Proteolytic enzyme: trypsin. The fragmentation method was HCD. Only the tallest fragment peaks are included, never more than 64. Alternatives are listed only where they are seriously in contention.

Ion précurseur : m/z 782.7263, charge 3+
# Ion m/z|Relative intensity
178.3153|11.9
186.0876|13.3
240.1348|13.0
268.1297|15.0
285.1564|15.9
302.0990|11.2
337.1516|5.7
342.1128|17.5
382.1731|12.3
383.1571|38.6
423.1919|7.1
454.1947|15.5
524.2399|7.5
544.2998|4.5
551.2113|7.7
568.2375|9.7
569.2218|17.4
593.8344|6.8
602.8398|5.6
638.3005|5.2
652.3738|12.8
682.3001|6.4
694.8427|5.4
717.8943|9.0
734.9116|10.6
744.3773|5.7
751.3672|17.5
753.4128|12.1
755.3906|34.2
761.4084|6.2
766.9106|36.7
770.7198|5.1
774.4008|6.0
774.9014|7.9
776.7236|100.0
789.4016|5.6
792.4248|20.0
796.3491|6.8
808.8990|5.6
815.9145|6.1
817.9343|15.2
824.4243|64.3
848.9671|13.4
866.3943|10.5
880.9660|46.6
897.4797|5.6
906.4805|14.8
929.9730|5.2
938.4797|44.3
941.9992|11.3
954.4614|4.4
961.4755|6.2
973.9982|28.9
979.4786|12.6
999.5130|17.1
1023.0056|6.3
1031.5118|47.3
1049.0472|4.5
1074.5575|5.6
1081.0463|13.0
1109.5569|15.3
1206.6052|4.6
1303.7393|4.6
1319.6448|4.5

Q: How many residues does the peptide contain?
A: Length: 21 residues.

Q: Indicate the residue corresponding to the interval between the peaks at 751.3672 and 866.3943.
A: The gap is 115.0271, which matches aspartate (D), residue mass 115.0269.

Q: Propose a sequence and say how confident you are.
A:
#1 QGVDADIN[Deamidated]GLRQVLDNLTM[Oxidation]EK (99%)

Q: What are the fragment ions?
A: [(423.1919, "y3"), (524.2399, "y4"), (751.3672, "y6"), (866.3943, "y7"), (979.4786, "y8"), (1206.6052, "y10"), (766.9106, "y13++"), (824.4243, "y14++"), (880.9660, "y15++"), (938.4797, "y16++"), (973.9982, "y17++"), (1031.5118, "y18++"), (1081.0463, "y19++"), (1109.5569, "y20++"), (186.0876, "b2"), (285.1564, "b3"), (961.4755, "y8-H2O"), (734.9116, "y13-CH4SO++"), (792.4248, "y14-CH4SO++"), (815.9145, "y14-NH3++"), (848.9671, "y15-CH4SO++"), (906.4805, "y16-CH4SO++"), (929.9730, "y16-NH3++"), (941.9992, "y17-CH4SO++"), (999.5130, "y18-CH4SO++"), (1023.0056, "y18-NH3++"), (1049.0472, "y19-CH4SO++"), (268.1297, "b3-NH3"), (382.1731, "b4-H2O"), (383.1571, "b4-NH3"), (454.1947, "b5-NH3"), (568.2375, "b6-H2O"), (569.2218, "b6-NH3"), (682.3001, "b7-NH3"), (796.3491, "b8-H2O"), (789.4016, "b15-H2O++"), (776.7236, "precursor-H2O+++"), (302.0990, "internal DAD")]

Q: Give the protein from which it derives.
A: Keratin, type I cytoskeletal 9 (KRT9, P35527), residues 251 to 271.

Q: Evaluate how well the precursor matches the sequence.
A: The m/z should be 782.7250 in theory, so the error is +1.6 ppm.

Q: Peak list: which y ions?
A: y3, y4, y6, y7, y8, y10, y13, y14, y15, y16, y17, y18, y19 and y20.

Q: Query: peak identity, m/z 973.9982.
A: Peak m/z 973.9982 -> y17++: the last 17 residues (ADINGLRQVLDNLTMEK), charge 2+.